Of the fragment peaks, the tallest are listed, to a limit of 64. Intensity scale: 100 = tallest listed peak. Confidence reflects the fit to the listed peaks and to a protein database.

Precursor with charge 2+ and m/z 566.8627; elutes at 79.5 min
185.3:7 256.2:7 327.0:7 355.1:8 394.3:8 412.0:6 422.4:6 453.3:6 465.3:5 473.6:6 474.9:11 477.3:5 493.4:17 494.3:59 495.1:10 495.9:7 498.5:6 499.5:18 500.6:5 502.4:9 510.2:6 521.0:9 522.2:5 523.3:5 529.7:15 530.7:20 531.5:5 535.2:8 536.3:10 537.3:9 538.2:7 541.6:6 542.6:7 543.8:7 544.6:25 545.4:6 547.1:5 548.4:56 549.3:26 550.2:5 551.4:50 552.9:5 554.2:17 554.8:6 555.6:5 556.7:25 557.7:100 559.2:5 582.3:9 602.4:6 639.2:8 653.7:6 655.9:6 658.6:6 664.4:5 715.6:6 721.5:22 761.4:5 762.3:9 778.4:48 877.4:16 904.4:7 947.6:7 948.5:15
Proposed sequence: ALAVGGLGSIIR[Label:13C(6)]
Assignment confidence: 0.99
Lower-ranked matches: none
Chemical formula: C44[13C]6H91N15O14
Precursor error: +3.3 ppm
Share of listed intensity explained: 44%
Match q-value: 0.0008
Species: Mus musculus
Residues the ladder does not order: A1-L2, S9-R12
Peak assignments: 256.2 [b3] | 355.1 [b4] | 394.3 [b5-H2O] | 474.9 [y10++] | 477.3 [y4-NH3] | 494.3 [y4] | 551.4 [y5] | 557.7 [precursor-H2O++] | 582.3 [b7] | 639.2 [b8] | 664.4 [y6] | 721.5 [y7] | 761.4 [y8-NH3] | 778.4 [y8] | 877.4 [y9] | 948.5 [y10]

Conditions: Taxonomy: Mus musculus. Sample conditions: strain: TtT/GF; material: cultured cells; silac mix: vehicle (light) and SB431542 TGFβ receptor I inhibitor (heavy); fraction: fraction 23. Digestion was done with trypsin. The data come from LTQ Orbitrap. Expect fragment mass errors of up to 0.5 m/z.